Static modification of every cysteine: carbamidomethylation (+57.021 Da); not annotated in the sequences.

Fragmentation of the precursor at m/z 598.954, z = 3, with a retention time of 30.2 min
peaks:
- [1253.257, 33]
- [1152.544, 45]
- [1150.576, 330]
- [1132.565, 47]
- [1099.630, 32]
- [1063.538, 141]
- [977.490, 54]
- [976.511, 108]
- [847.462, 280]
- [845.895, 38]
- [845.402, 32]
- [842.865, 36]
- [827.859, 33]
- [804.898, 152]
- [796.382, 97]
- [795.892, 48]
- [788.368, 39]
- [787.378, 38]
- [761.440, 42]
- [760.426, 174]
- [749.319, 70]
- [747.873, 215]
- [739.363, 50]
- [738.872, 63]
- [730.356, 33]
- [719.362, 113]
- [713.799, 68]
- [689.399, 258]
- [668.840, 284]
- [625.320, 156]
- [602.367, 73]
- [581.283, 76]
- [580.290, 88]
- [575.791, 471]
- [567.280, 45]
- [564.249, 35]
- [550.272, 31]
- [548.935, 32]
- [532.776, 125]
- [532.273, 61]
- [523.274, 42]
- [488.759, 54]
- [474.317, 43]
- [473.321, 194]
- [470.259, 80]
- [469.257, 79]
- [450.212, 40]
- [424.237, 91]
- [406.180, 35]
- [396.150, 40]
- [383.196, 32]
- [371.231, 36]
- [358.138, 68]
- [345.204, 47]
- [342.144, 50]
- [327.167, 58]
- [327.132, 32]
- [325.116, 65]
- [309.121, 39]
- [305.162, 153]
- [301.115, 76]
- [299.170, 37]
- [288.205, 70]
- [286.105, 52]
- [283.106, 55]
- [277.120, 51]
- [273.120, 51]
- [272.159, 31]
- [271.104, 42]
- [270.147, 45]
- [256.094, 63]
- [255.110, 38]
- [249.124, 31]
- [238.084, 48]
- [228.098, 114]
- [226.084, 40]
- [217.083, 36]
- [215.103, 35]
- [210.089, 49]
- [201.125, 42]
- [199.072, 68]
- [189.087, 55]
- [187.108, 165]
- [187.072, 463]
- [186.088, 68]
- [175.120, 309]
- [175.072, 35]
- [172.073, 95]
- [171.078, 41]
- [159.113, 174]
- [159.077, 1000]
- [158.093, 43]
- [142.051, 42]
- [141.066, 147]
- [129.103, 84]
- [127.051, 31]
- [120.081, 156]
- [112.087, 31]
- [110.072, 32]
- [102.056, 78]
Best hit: DANGTSVSSESASEGKLR (0.99)
Formula: C70H119N23O32; Matched intensity: 69%; Order taken from the database: D1-A2, G15-K16
Peak labels:
102.056: imm E
112.087: imm R-NH3
158.093: y1-NH3
159.077: a2
159.113: int SV-CO
171.078: int TS-H2O
172.073: int NG
175.072: int SS
175.120: y1
186.088: int AN
187.072: b2
187.108: int SV
189.087: int TS
199.072: int SE-H2O
217.083: int SE
273.120: a3
283.106: b3-H2O
288.205: y2
301.115: b3
345.204: y6++
358.138: b4
424.237: y8++
473.321: y4
488.759: y9++
523.274: y10-H2O++
532.273: y10++
567.280: y11-NH3++
575.791: y11++
602.367: y5
625.320: y12++
668.840: y13++
689.399: y6
719.362: y14++
738.872: y15-H2O++
739.363: y15-NH3++
747.873: y15++
760.426: y7
795.892: y16-H2O++
796.382: y16-NH3++
804.898: y16++
847.462: y8
976.511: y9
1063.538: y10
1132.565: y11-H2O
1150.576: y11

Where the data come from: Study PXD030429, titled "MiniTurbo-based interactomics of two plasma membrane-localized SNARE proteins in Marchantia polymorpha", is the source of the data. The sample is from Marchantia polymorpha. Proteins were subjected to digestion with trypsin. These are HCD spectra acquired on Q Exactive.